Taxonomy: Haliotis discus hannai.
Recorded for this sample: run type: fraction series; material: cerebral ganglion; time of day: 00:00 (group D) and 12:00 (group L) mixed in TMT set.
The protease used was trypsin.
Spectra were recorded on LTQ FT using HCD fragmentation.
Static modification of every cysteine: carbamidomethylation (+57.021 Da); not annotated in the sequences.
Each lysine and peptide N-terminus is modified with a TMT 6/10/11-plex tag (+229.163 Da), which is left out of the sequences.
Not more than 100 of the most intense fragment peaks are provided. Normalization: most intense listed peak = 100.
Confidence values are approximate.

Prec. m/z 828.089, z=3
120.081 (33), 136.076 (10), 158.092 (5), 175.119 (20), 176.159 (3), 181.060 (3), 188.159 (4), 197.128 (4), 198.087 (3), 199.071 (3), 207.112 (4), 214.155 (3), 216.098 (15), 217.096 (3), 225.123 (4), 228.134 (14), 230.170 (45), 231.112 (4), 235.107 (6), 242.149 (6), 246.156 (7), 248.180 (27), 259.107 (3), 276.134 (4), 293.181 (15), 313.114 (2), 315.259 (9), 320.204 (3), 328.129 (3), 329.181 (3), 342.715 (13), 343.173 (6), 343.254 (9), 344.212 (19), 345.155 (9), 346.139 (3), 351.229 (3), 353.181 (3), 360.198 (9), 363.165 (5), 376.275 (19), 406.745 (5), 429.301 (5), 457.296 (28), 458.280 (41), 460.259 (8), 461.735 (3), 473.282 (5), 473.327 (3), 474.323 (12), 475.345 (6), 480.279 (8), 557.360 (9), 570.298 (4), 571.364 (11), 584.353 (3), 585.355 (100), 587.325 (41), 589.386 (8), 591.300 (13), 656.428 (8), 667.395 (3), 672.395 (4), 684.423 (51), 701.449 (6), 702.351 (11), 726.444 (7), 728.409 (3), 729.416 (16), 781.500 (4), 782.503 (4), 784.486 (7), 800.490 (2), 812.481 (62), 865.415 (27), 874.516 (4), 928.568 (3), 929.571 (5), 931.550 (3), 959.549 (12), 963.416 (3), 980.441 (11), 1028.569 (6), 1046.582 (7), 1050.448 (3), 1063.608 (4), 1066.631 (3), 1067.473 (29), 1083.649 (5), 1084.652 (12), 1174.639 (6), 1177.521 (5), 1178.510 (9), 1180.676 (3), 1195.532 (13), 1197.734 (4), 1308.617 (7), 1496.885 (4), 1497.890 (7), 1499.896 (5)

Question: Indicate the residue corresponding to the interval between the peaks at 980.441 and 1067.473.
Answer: The spacing of 87.032 matches serine (S), whose residue mass is 87.032.

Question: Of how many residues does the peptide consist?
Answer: A total of 19 residues.

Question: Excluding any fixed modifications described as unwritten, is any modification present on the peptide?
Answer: None to report.

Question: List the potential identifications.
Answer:
* NLQVQFSQLQSDYDNLNAR | almost certain

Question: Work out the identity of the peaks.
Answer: 120.081 = immonium F, 136.076 = immonium Y, 158.092 = y1-17, 175.119 = y1, 198.087 = int(SQ-18), 207.112 = int(FS-28), 214.155 = int(LQ-28), 216.098 = int(SQ), 217.096 = int(FS-18), 228.134 = int(QV), 230.170 = cleaved tag, 235.107 = int(FS), 242.149 = int(LQ), 246.156 = y2, 276.134 = int(QF), 329.181 = int(SQL), 343.173 = y3-17, 344.212 = b1, 345.155 = int(QFS-18), 360.198 = y3, 363.165 = int(QFS), 429.301 = a2, 457.296 = b2, 473.282 = y4, 557.360 = a3, 570.298 = y5-17, 585.355 = b3, 587.325 = y5, 656.428 = a4, 667.395 = b4-17, 684.423 = b4, 702.351 = y6, 784.486 = a5, 812.481 = b5, 865.415 = y7, 931.550 = a6, 959.549 = b6, 963.416 = y8-17, 980.441 = y8, 1028.569 = b7-18, 1046.582 = b7, 1050.448 = y9-17, 1067.473 = y9, 1174.639 = b8, 1177.521 = y10-18, 1178.510 = y10-17, 1195.532 = y10, 1308.617 = y11

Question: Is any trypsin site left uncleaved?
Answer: Zero.

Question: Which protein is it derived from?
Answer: Paramyosin (A0A286QYA2), residues 250 to 268.

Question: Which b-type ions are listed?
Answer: b1, b2, b3, b4, b5, b6, b7 and b8.

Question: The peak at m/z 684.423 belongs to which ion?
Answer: The annotation at m/z 684.423 is b4, which stands for the first 4 residues (NLQV), charge 1+.